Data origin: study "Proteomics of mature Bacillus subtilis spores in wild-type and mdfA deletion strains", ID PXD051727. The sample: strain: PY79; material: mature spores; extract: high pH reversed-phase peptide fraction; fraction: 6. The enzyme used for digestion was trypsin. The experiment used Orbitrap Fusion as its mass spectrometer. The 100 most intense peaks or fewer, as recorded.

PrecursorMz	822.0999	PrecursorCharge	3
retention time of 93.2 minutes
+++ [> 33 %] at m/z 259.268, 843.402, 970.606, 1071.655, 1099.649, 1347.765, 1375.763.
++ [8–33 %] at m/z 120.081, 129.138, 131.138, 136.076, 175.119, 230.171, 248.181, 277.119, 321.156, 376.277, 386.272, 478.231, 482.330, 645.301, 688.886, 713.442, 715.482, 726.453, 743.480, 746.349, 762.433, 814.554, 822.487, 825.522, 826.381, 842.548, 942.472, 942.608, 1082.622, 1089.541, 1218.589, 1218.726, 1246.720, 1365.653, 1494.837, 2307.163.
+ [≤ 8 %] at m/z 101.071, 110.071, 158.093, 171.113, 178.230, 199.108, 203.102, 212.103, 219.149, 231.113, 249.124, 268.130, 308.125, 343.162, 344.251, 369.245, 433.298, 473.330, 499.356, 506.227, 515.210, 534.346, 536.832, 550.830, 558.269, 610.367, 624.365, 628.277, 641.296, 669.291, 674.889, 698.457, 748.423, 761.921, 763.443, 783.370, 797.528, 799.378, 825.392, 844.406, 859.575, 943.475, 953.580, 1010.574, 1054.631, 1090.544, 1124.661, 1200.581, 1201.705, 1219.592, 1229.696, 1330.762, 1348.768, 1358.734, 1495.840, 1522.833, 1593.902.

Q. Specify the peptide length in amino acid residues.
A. It has 18 residues.

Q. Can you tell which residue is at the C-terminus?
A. That is arginine (R).

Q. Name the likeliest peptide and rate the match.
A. {"(tmt)-RLPFVQEFEFVPTSGYYR": "99%"}

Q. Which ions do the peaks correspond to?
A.
| m/z | ion |
|---|---|
| 101.071 | immonium Q |
| 120.081 | immonium F |
| 129.138 | tag reporter |
| 131.138 | tag reporter |
| 136.076 | immonium Y |
| 158.093 | y1-NH3 |
| 171.113 | internal-PT-CO |
| 175.119 | y1 |
| 199.108 | internal-PT |
| 230.171 | whole tag |
| 249.124 | internal-EF-CO |
| 277.119 | internal-EF |
| 308.125 | internal-SGY |
| 321.156 | y2-NH3 |
| 343.162 | internal-PTSG |
| 386.272 | b1 |
| 482.330 | b2-NH3 |
| 499.356 | b2 |
| 506.227 | internal-PTSGY |
| 558.269 | y4 |
| 628.277 | y5-NH3 |
| 645.301 | y5 |
| 669.291 | internal-PTSGYY |
| 715.482 | a4 |
| 726.453 | b4-NH3 |
| 743.480 | b4 |
| 746.349 | y6 |
| 761.921 | b10(2+) |
| 814.554 | a5 |
| 825.392 | y7-H2O |
| 825.522 | b5-NH3 |
| 826.381 | y7-NH3 |
| 842.548 | b5 |
| 843.402 | y7 |
| 844.406 | y7 13C |
| 942.472 | y8 |
| 942.608 | a6 |
| 943.475 | y8 13C |
| 953.580 | b6-NH3 |
| 970.606 | b6 |
| 1071.655 | a7 |
| 1082.622 | b7-NH3 |
| 1089.541 | y9 |
| 1090.544 | y9 13C |
| 1099.649 | b7 |
| 1200.581 | y10-H2O |
| 1218.589 | y10 |
| 1218.726 | a8 |
| 1219.592 | y10 13C |
| 1229.696 | b8-NH3 |
| 1246.720 | b8 |
| 1347.765 | a9 |
| 1348.768 | a9 13C |
| 1358.734 | b9-NH3 |
| 1365.653 | y11 |
| 1375.763 | b9 |
| 1494.837 | a10 |
| 1495.840 | a10 13C |
| 1522.833 | b10 |